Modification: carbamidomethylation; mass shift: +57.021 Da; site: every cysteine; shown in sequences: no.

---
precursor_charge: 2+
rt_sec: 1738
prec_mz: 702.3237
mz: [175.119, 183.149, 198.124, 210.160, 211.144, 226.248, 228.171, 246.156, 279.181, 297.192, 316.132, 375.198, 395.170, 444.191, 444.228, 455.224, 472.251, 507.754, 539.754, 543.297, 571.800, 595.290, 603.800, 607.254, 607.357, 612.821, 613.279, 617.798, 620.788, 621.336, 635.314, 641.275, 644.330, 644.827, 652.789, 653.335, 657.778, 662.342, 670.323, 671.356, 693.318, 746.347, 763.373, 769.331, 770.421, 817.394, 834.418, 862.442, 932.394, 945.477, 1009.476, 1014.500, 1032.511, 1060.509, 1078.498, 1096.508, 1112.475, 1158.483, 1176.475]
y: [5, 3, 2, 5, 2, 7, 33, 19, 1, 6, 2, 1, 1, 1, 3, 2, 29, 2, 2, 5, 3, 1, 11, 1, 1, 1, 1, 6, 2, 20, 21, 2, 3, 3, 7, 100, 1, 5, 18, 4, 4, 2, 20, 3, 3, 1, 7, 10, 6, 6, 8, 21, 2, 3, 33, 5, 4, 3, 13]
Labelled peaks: 653.335 = precursor-H3PO4^2+ | 228.171 = b2 | 1078.498 = y9-H3PO4 | 472.251 = y4 | 635.314 = y5 | 763.373 = y6 | 246.156 = y2 | 670.323 = precursor-CH4SO^2+ | 1176.475 = y9 | 603.800 = y10-H3PO4^2+ | 862.442 = y7 | 1009.476 = y8 | 652.789 = y10^2+ | 834.418 = b7-H3PO4 | 297.192 = b3-H3PO4 | 945.477 = y8-CH4SO | 932.394 = b7 | 175.119 = y1 | 543.297 = b5-H3PO4 | 210.160 = b2-H2O | 1112.475 = y9-CH4SO | 671.356 = b6-H3PO4 | 693.318 = precursor-H2O^2+ | 1060.509 = b9-H3PO4 | 769.331 = b6 | 1158.483 = b9 | 444.228 = b4-H3PO4 | 539.754 = y9-H3PO4^2+ | 211.144 = b2-NH3 | 455.224 = y4-NH3 | 641.275 = b5 | 746.347 = y6-NH3 | 620.788 = y10-CH4SO^2+ | 395.170 = b3 | 375.198 = y3 | 613.279 = a5
Top hit: VKS[Phospho]M[Oxidation]VQYPEAR 99%
Formula: C57H95N16O21PS | Backbone bonds with an ion: 10 of 10 | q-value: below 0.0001 | Precursor neutral mass: 1402.633 Da | Residues the ladder does not order: none

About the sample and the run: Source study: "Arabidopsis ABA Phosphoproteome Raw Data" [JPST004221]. The sample is from Arabidopsis thaliana. The study tracks how the Arabidopsis phosphoproteome responds to abscisic acid over time in shoots and roots. Two-week-old wild-type Col-0 seedlings were treated with 50 µM ABA for 0, 15, 30 and 90 min, with three independent biological replicates per condition. The sample: strain: Col-0; genotype: wild type; material: shoot; treatment: abscisic acid (ABA); dose: 50 µM; time: 90 min; extract: phosphopeptide enrichment (HAMMOC). Enzyme used for proteolysis: trypsin. Data were collected with HCD fragmentation on Q Exactive.